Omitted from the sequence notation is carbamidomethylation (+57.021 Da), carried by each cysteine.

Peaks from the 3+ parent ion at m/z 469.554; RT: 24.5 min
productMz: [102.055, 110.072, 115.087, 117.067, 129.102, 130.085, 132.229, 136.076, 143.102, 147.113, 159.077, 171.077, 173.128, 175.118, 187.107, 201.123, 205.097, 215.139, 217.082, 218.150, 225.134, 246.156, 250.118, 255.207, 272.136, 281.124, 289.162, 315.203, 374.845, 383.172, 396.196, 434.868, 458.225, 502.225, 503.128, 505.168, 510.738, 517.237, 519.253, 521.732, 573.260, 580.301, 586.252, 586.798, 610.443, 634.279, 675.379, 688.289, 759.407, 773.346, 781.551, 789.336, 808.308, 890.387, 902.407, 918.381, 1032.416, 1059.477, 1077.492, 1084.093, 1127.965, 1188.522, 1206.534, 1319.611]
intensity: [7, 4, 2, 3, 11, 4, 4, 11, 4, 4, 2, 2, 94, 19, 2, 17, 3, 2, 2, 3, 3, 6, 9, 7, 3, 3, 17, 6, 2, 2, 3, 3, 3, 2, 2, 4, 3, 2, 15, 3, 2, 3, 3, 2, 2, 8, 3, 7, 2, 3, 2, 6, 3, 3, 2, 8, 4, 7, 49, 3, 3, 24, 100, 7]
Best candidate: SLEGTERDTENR
Chance of being right: 99%
Mods: none | Chemical formula: C54H91N19O25 | Calculated monoisotopic mass: 1405.6433 Da | Explained intensity: 68% | Bonds covered: 8 of 11 | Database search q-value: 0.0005 | Precursor neutral mass: 1405.640 Da | Residues the ladder does not order: T5-R7, T9-E10
Fragment annotation:
175.12 y1
289.16 y2
519.25 y4
634.28 y5
510.74 y8^2+
1077.49 y9
1206.53 y10
1319.61 y11
201.12 b2
272.14 y2-NH3
502.23 y4-NH3
773.35 y6-NH3
1059.48 y9-H2O
1188.52 y10-H2O
173.13 a2
159.08 int GT
217.08 int DT
102.06 E immonium

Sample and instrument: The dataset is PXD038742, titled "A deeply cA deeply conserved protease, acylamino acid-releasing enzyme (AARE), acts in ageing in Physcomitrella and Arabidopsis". Conditions of this sample: organism: Physcomitrella patens. Proteolytic enzyme: trypsin. These spectra were measured on Q Exactive.